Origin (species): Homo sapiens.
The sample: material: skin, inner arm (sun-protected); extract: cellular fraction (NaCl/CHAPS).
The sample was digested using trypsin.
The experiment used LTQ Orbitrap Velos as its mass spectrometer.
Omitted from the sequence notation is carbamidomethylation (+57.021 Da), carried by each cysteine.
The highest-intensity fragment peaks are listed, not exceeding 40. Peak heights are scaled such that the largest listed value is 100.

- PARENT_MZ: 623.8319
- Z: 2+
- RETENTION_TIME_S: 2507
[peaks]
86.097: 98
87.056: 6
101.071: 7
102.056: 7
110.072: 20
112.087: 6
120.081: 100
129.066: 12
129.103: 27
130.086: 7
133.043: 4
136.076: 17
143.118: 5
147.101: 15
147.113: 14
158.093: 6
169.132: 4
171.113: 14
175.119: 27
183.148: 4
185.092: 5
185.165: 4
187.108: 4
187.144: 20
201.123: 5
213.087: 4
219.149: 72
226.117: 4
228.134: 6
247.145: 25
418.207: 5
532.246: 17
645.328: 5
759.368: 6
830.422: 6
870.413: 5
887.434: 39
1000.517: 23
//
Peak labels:
  120.081 imm(F)
  86.097 imm(L/I)
  219.149 a2
  887.434 y9
  175.119 y1
  247.145 b2
  1000.517 y10
  532.246 y5
  171.113 int(LG)
  129.066 int(GA)
  101.071 int(GA-CO)
  102.056 imm(E)
  87.056 imm(N)
  158.093 y1-NH3
  830.422 y8
  759.368 y7
  112.087 imm(R-NH3)
  228.134 int(NL)
  645.328 y6
  143.118 int(LG-CO)
  418.207 y4
  870.413 y9-NH3
Top candidate: FVLGANLNGGER, 0.99
Chemical formula: C54H87N17O17
Precursor mass error: +2.1 ppm
Bond coverage: 8 of 11
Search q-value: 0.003
Taxon: Homo sapiens
Observed mass: 1245.649 Da
Termini: one end was not made by the enzyme